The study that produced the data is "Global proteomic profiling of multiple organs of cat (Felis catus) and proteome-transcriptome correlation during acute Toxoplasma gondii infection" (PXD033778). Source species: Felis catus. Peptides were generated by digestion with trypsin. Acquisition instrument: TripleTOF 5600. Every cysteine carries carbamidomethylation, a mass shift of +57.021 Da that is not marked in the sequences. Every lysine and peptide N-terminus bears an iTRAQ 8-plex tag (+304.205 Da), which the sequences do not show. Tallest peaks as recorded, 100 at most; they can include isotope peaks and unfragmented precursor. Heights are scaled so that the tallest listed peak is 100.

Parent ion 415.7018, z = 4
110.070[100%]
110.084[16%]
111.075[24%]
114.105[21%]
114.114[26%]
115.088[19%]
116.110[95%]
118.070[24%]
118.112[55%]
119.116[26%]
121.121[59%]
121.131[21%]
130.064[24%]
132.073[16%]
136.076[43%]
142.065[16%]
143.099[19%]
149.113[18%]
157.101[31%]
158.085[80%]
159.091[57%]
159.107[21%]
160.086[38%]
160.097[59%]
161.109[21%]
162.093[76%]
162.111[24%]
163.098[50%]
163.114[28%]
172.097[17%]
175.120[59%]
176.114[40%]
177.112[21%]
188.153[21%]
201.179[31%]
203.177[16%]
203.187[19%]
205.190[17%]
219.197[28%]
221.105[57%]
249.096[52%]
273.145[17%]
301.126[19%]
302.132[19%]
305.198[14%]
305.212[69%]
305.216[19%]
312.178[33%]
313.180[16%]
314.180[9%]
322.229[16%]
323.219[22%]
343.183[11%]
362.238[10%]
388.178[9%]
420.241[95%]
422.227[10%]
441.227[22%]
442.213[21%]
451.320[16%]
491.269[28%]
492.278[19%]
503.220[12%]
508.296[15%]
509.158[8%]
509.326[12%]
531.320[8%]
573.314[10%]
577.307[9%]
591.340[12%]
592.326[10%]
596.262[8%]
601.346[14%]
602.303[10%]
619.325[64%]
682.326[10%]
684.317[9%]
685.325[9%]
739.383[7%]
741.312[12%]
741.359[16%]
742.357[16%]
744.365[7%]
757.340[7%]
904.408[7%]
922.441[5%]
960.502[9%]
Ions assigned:
| m/z | ion |
|---|---|
| 110.070 | H immonium |
| 111.075 | H immonium isotope |
| 114.105 | reporter ion |
| 114.114 | reporter ion |
| 116.110 | reporter ion |
| 118.112 | reporter ion |
| 119.116 | reporter ion |
| 121.121 | reporter ion |
| 136.076 | Y immonium |
| 159.091 | W immonium |
| 175.120 | y1 |
| 305.212 | intact tag |
| 312.178 | y2 |
| 420.241 | b1 |
| 441.227 | y3 |
| 491.269 | b2 |
| 591.340 | a3 |
| 602.303 | b3-NH3 |
| 619.325 | b3 |
| 684.317 | y5 |
| 904.408 | y7 |
Interpretation: DAQHYGGWEHR (confident, 99%)
Chemical formula: C66[13C]7H102N23[15N]O21
Precursor mass error: -4.5 ppm
Share of listed intensity explained: 40%
Cleavages seen: 8 of 10
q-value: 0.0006
Protein: Glucosidase II alpha subunit (GANAB, A0ABI8ARR4)
Position in protein: 559-569
Neutral mass: 1658.778 Da